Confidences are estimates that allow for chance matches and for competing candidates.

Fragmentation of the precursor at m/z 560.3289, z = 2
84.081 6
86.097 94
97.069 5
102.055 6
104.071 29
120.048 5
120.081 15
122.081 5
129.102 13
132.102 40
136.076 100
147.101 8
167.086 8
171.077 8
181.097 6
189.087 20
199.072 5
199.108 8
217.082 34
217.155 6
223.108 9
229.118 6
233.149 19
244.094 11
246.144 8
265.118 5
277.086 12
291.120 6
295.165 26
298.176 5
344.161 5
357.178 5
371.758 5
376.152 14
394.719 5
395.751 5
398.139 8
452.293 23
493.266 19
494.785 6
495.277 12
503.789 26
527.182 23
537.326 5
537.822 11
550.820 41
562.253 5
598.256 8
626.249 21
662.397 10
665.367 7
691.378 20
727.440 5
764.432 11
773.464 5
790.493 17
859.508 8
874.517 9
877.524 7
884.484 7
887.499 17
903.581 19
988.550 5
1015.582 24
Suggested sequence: SELKRLFNL [secure, 99%]
PTMs: none | Elemental formula: C51H86N14O14 | Calculated monoisotopic mass: 1118.6448 Da | Matched intensity: 38% | Bonds covered: 6 of 8 | From protein: DNA-directed RNA polymerase III subunit RPC5 (POLR3E, Q9NVU0) | Protein positions: 579-587 | Residues whose order the peaks leave open: S1-E2, R5-L6
Labelled peaks: [(132.102, "y(1)"), (246.144, "y(2)"), (662.397, "y(5)"), (790.493, "y(6)"), (395.751, "y(6)++"), (903.581, "y(7)"), (452.293, "y(7)++"), (217.082, "b(2)"), (727.440, "b(6)"), (874.517, "b(7)"), (988.550, "b(8)"), (494.785, "b(8)++"), (229.118, "y(2)-NH3"), (773.464, "y(6)-NH3"), (1015.582, "y(8)-NH3"), (199.072, "b(2)-H2O"), (189.087, "a(2)"), (84.081, "K-NH3 immonium"), (86.097, "L/I immonium"), (102.055, "E immonium"), (120.081, "F immonium")]

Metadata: The specimen is from Homo sapiens. The analysis was done without digesting the sample with a protease. Mass spectrometer: Q Exactive. Fragmentation method: HCD.